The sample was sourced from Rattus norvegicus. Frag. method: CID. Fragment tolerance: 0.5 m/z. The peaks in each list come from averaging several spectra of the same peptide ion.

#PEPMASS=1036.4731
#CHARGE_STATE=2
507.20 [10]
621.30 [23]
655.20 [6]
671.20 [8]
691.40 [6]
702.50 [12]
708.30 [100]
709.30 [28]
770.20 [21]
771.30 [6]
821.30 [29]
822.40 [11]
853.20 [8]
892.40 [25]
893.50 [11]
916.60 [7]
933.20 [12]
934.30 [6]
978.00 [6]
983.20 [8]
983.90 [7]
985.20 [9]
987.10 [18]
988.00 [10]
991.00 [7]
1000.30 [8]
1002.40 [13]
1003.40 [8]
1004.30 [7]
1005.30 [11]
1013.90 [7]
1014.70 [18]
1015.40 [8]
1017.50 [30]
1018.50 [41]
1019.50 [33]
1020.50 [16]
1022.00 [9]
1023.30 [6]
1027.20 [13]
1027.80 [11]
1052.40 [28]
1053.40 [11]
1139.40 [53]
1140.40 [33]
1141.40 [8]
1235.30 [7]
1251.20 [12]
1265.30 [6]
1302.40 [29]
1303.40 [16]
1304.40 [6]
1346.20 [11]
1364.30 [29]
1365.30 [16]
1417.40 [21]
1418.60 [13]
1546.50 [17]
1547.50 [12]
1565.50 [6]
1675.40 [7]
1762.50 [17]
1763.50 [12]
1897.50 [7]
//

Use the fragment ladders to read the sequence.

The precursor at m/z 1036.4731 with charge 2+ has a neutral mass of 2070.932 Da.

With water plus a proton (19.018) as the starting point, the y ladder from the C-terminus reads:
y? 507.20: +488.18 = a gap (residues unknown)
y? 621.30: +114.10 = N
y? 708.30: +87.00 = S
y? 821.30: +113.00 = L/I
y? 892.40: +71.10 = A
y? 1052.40: +160.00 = a gap consistent with C + G
y? 1139.40: +87.00 = S
y? 1302.40: +163.00 = Y
y? 1417.40: +115.00 = D
y? 1546.50: +129.10 = E
y? 1675.40: +128.90 = E
y? 1762.50: +87.10 = S
From the last y ion up to MH+: 309.44 = a gap (residues unknown)

b ions: N-terminus first, starting mass one proton (1.007):
b? 655.20: +654.19 = a gap (residues unknown)
b? 770.20: +115.00 = D
b? 933.20: +163.00 = Y
b? 1251.20: +318.00 = a gap (residues unknown)
b? 1364.30: +113.10 = L/I
b? 1565.50: +201.20 = a gap consistent with N + S
b? 1897.50: +332.00 = a gap (residues unknown)
MH+ minus water minus the last b ion: 156.43 = R

From these steps alone: <gap 309.44>SEEDYS<gap 160.00>ALSN<gap 332.00>R. Each L may be isoleucine.

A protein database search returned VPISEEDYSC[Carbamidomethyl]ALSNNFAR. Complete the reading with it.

The gap of 309.44 is VPI, calculated 309.205.
The gap of 160.00 is C[Carbamidomethyl], calculated 160.031.
The gap of 332.00 is NFA, calculated 332.148.
Calculated mass 2070.932 Da; observed 2070.932 Da.

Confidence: 0.99
Peak identities: y4 507.20; y5 621.30; b6 655.20; y6 708.30; y6+i 709.30; b7 770.20; b7+i 771.30; y7 821.30; y7+i 822.40; y8 892.40; y8+i 893.50; b8 933.20; b8+i 934.30; y17-H2O^2 978.00; y17^2 987.10; b9-H2O 1002.40; b9-H2O+i 1003.40; parent-H2O^2 1027.20; y9 1052.40; y9+i 1053.40; y10 1139.40; y10+i 1140.40; b11 1251.20; y11 1302.40; y11+i 1303.40; b12 1364.30; b12+i 1365.30; y12 1417.40; y12+i 1418.60; y13 1546.50; b14 1565.50; y14 1675.40; y15 1762.50; y15+i 1763.50; b17 1897.50